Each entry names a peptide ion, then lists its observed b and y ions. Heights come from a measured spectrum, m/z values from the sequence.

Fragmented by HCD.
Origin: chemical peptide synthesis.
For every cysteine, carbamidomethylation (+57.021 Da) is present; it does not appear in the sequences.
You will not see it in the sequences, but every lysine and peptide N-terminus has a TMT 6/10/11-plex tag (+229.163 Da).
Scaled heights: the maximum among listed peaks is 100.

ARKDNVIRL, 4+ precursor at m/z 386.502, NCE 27
288.203(3%) (y2)
310.536(100%) (b4+++)
348.550(3%) (b5+++)
381.573(3%) (b6+++)
401.287(6%) (y3)
419.268(2%) (b7+++)
500.355(2%) (y4)
614.398(18%) (y5)

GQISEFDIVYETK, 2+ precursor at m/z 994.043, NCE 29
287.192(12%) (b1)
376.276(34%) (y1)
415.250(47%) (b2)
477.323(50%) (y2)
528.334(34%) (b3)
606.366(28%) (y3)
615.366(19%) (b4)
744.409(34%) (b5)
769.429(50%) (y4)
868.498(31%) (y5)
891.477(16%) (b6)
981.582(44%) (y6)
1006.504(100%) (b7)
1096.609(16%) (y7)
1119.588(44%) (b8)
1218.657(47%) (b9)
1243.677(22%) (y8)
1372.720(9%) (y9)
1381.720(19%) (b10)
1459.752(25%) (y10)
1510.763(19%) (b11)
1572.836(9%) (y11)
1611.810(6%) (b12)

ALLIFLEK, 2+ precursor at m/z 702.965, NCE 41
301.207(75%) (b1)
376.276(40%) (y1)
414.291(93%) (b2)
505.318(29%) (y2)
527.375(100%) (b3)
618.402(28%) (y3)
640.460(54%) (b4)
765.471(44%) (y4)
787.528(29%) (b5)
878.555(22%) (y5)
900.612(10%) (b6)
991.639(12%) (y6)
1029.655(5%) (b7)
1104.723(7%) (y7)

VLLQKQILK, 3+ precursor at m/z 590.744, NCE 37
329.239(94%) (b1)
376.276(80%) (y1)
442.323(57%) (b2)
489.360(75%) (y2)
520.865(44%) (b5++)
544.384(34%) (y5++)
555.407(38%) (b3)
584.895(88%) (b6++)
602.444(41%) (y3)
608.413(45%) (y6++)
641.437(52%) (b7++)
664.955(55%) (y7++)
683.465(22%) (b4)
697.979(34%) (b8++)
721.497(100%) (y8++)
730.502(37%) (y4)
1087.760(5%) (y5)
1168.782(3%) (b6)
1215.819(2%) (y6)

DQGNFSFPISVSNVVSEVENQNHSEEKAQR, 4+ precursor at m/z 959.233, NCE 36
175.119(11%) (y1)
303.178(4%) (y2)
345.197(6%) (b1)
374.215(4%) (y3)
473.256(6%) (b2)
530.277(4%) (b3)
538.799(2%) (y7++)
607.328(8%) (y8++)
644.320(26%) (b4)
664.349(4%) (y9++)
728.379(4%) (y10++)
731.473(5%) (y4)
785.400(9%) (y11++)
791.389(15%) (b5)
849.922(12%) (y12++)
878.421(50%) (b6)
899.456(12%) (y13++)
963.977(7%) (y14++)
1007.493(57%) (y15++)
1025.489(100%) (b7)
1057.027(46%) (y16++)
1076.590(12%) (y7)
1106.561(13%) (y17++)
1163.583(14%) (y18++)
1207.099(22%) (y19++)
1213.649(7%) (y8)
1235.626(11%) (b9)
1256.633(5%) (y20++)
1300.149(14%) (y21++)
1322.658(4%) (b10)
1327.692(10%) (y9)
1405.218(7%) (y23++)

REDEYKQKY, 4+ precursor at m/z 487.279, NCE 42
182.081(100%) (y1)
193.639(9%) (b1++)
258.161(8%) (b2++)
315.674(79%) (b3++)
380.195(9%) (b4++)
461.727(3%) (b5++)
469.926(4%) (b7+++)
512.831(10%) (y4++)
539.339(27%) (y2)
594.363(12%) (y5++)
630.341(16%) (b3)
640.356(6%) (b6++)
658.884(16%) (y6++)
667.398(21%) (y3)
704.385(10%) (b7++)
759.383(7%) (b4)
922.447(10%) (b5)